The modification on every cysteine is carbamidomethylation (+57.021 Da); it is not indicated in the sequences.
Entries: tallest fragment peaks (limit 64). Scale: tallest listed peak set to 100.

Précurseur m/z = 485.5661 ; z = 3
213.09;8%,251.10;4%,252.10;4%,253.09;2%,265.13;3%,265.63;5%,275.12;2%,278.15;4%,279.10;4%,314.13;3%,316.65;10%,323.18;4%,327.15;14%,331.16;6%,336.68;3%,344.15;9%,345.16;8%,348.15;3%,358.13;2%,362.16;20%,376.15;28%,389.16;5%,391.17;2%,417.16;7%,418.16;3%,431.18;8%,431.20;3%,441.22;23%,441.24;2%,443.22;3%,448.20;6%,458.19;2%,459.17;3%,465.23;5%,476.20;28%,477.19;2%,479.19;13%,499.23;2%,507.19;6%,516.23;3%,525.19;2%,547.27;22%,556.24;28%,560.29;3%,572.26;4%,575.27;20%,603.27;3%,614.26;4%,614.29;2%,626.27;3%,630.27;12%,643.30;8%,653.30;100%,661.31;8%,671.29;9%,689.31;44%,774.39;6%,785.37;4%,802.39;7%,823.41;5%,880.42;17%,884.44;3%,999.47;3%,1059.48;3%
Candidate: SHHNVGGLPDYMK
Certainty: 0.99
Modified residues: none
Theoretical neutral mass: 1453.6772 Da
Error: -0.5 ppm
Intensity explained: 74%
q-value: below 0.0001
Protein's organism: Caulobacter vibrioides
Neutral mass: 1453.676 Da
Order not fixed by the main ion series: S1-H3, M12-K13
Assignments:
278.15 y(2)
441.22 y(3)
556.24 y(4)
653.30 y(5)
327.15 y(5)++
823.41 y(7)
880.42 y(8)
547.27 y(10)++
362.16 b(3)
476.20 b(4)
575.27 b(5)
316.65 b(6)++
689.31 b(7)
345.16 b(7)++
802.39 b(8)
344.15 b(3)-H2O
458.19 b(4)-H2O
459.17 b(4)-NH3
614.29 b(6)-H2O
785.37 b(8)-NH3
499.23 b(10)-NH3++
448.20 a(4)
661.31 a(7)
213.09 internal PD
251.10 internal DY-CO
279.10 internal DY
376.15 internal PDY
507.19 internal PDYM

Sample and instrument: The sample was obtained from Caulobacter vibrioides NA1000. Conditions of this sample: strain: NA1000; material: whole cells. The peptides result from digestion with trypsin. Data acquired on timsTOF Pro.